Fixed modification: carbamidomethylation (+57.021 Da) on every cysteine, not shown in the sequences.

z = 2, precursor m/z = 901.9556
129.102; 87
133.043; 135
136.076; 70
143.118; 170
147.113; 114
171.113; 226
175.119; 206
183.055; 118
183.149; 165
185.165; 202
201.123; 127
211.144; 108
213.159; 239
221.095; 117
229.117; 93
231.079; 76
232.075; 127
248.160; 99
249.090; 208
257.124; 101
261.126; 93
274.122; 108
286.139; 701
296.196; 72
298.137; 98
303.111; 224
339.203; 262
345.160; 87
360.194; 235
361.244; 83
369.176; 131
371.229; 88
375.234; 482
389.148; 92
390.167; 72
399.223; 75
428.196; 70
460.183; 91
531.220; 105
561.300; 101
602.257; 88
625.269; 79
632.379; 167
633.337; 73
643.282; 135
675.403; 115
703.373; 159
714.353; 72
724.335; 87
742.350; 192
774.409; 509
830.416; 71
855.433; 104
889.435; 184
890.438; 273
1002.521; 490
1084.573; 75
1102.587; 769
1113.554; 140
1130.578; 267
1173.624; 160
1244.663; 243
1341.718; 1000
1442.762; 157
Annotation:
ion	m/z
y1	147.113
y2	248.160
y3	361.244
y6	675.403
y10	1102.587
y11	1173.624
y12	1244.663
b2	171.113
b3	286.139
b4	399.223
y1-H2O	129.102
y10-H2O	1084.573
a2	143.118
a4	371.229
internal CAA	303.111
internal LCA	345.160
internal DLC	389.148
internal DLCA	460.183
internal PGSWSQ	643.282
imm(C(cam))	133.043
Peptide call: AVDLCAAPGSWSQVLTK
Probability: 0.99
Next best: n/a
Mods: only the fixed ones; Error: -3.7 ppm; Explained intensity: 32%; Observed mass: 1801.897 Da; Order not shown by the fragments: A1-V2, P8-W11, S12-V14

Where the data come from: Species listed for the study: Spodoptera frugiperda and Trichoplusia ni. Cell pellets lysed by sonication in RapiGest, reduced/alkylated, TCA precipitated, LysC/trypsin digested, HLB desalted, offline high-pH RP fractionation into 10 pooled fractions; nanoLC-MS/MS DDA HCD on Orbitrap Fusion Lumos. Recorded for this sample: strain: Sf21; material: cells; extract: tryptic peptides, high pH reversed-phase prefractionated; method: MaxQuant Andromeda peak list, HCD FTMS. Digestion of the proteins employed trypsin. The peak lists were processed by MaxQuant, which moves fragments of known charge to their 1+ m/z.